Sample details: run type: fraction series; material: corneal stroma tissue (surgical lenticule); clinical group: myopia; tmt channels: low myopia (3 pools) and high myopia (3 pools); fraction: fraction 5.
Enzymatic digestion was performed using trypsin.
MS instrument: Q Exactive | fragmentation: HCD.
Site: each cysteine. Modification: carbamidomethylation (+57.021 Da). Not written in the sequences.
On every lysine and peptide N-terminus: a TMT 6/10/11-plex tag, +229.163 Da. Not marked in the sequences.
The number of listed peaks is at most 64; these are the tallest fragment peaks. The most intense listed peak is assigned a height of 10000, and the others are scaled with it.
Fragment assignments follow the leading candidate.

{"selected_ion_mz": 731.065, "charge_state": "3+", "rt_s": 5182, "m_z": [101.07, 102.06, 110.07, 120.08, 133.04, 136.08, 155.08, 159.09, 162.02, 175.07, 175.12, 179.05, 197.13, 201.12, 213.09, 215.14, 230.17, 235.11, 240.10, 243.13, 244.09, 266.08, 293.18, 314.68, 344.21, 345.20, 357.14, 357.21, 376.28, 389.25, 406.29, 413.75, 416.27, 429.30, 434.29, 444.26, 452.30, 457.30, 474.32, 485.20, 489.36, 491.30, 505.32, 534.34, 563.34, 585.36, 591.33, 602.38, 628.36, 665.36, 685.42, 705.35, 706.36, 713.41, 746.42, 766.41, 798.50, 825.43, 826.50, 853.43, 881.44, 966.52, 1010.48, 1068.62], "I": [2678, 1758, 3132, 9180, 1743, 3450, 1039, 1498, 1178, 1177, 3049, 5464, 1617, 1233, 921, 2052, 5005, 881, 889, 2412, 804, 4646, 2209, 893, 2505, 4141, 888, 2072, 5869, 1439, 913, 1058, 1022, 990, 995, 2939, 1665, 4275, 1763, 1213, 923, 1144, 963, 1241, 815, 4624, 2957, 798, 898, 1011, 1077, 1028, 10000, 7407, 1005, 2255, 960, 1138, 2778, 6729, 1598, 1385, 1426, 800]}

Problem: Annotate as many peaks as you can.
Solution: 175.12 = y1; 389.25 = y3; 665.36 = y5; 766.41 = y6; 881.44 = y7; 1010.48 = y8; 344.21 = b1; 457.30 = b2; 585.36 = b3; 713.41 = b4; 826.50 = b5; 1068.62 = b7; 429.30 = a2; 685.42 = a4; 798.50 = a5; 101.07 = imm. Q; 102.06 = imm. E; 120.08 = imm. F; 230.17 = tag ion

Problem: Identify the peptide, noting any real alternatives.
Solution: {"NIQQIIEIEDTFETLR": "99%"}

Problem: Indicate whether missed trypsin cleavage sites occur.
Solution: No site was missed.